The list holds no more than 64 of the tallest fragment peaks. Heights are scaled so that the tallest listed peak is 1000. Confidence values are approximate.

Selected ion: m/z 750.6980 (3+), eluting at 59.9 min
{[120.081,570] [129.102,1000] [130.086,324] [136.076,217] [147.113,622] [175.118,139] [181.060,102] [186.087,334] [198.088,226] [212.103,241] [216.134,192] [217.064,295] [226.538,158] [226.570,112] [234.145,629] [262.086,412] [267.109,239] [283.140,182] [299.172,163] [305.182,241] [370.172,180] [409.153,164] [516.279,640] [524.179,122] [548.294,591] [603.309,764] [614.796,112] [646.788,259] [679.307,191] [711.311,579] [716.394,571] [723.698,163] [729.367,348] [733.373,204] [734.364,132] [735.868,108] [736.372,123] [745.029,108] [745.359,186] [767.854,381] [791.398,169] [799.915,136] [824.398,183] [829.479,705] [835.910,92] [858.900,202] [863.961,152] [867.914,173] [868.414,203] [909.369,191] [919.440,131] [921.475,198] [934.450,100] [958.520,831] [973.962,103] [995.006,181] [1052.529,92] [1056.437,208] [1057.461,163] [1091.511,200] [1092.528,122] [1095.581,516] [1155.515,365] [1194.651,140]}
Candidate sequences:
#1 M(ox)NFDKQEFVHELISPNASK 0.99
Elemental formula: C99H152N26O32S | Precursor error: -2.9 ppm | Share of listed intensity explained: 83% | Bond coverage: 15 of 18 | Protein: Probable 2,3-bisphosphoglycerate-independent phosphoglycerate mutase (apgM, H9UC07) | Organism: Fervidobacterium pennivorans | Neutral mass: 2249.072 Da
Peaks accounted for:
m/z 120.081: immonium F
m/z 129.102: y1-H2O
m/z 130.086: y1-NH3
m/z 147.113: y1
m/z 186.087: int(NA)
m/z 198.088: b2-CH4SO
m/z 212.103: int(PN)
m/z 216.134: y2-H2O
m/z 234.145: y2
m/z 262.086: b2
m/z 267.109: int(HE)
m/z 283.140: int(PNA)
m/z 305.182: y3
m/z 370.172: int(SPNA)
m/z 409.153: b3
m/z 516.279: y5
m/z 524.179: b4
m/z 548.294: y10++
m/z 603.309: y6
m/z 646.788: b10++
m/z 711.311: b11++
m/z 716.394: y7
m/z 729.367: precursor-CH4SO+++
m/z 745.029: precursor-NH3+++
m/z 745.359: precursor-NH3+++ isotope
m/z 767.854: b12++
m/z 791.398: y14-NH3++
m/z 799.915: y14++
m/z 824.398: b13++
m/z 829.479: y8
m/z 858.900: b14-H2O++
m/z 863.961: y15++
m/z 867.914: b14++
m/z 868.414: b14++ isotope
m/z 909.369: b7
m/z 921.475: y16++
m/z 958.520: y9
m/z 995.006: y17++
m/z 1056.437: b8
m/z 1091.511: b9-CH4SO
m/z 1095.581: y10
m/z 1155.515: b9
m/z 1194.651: y11

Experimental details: Organism(s): Fervidobacterium pennivorans DSM 9078. Sample details: strain: DSM 9078; genome: CP003260. The digesting enzyme was trypsin. Data acquired on Orbitrap Exploris 480.